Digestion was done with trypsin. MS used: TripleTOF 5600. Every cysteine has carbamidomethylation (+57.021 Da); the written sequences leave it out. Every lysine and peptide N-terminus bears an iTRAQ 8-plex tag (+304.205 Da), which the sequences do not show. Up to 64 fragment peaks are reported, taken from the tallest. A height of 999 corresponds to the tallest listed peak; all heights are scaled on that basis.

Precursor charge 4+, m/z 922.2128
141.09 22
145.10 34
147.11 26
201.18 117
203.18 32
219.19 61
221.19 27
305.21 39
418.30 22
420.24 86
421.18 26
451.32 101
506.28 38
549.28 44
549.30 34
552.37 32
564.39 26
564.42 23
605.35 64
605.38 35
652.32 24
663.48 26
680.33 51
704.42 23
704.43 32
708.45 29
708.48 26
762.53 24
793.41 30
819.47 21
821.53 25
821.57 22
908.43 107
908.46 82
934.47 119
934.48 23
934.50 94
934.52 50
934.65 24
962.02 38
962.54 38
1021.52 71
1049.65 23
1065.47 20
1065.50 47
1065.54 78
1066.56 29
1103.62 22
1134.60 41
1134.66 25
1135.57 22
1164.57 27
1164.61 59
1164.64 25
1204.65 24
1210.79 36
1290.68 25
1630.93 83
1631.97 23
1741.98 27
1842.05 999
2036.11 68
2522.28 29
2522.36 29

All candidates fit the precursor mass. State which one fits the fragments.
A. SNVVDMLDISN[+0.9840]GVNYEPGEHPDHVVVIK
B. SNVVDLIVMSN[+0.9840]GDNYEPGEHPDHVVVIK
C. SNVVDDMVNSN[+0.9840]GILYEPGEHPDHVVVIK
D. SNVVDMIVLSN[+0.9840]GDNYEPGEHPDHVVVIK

Selected: C, SNVVDDMVNSN[+0.9840]GILYEPGEHPDHVVVIK. Number of matched b and y ions: 8 for A, 8 for B, 15 for C and 8 for D.

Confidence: very likely
Fragment matches:
m/z 451.32: y(1)
m/z 506.28: b(2)
m/z 605.35: b(3)
m/z 663.48: y(3)
m/z 704.42: b(4)
m/z 762.53: y(4)
m/z 934.48: b(6)
m/z 962.02: y(14)++
m/z 1065.50: b(7)
m/z 1103.62: y(17)++
m/z 1164.57: b(8)
m/z 1204.65: y(19)++
m/z 1630.93: y(12)
m/z 1741.98: y(13)-H2O
m/z 2036.11: y(15)
m/z 2522.36: y(20)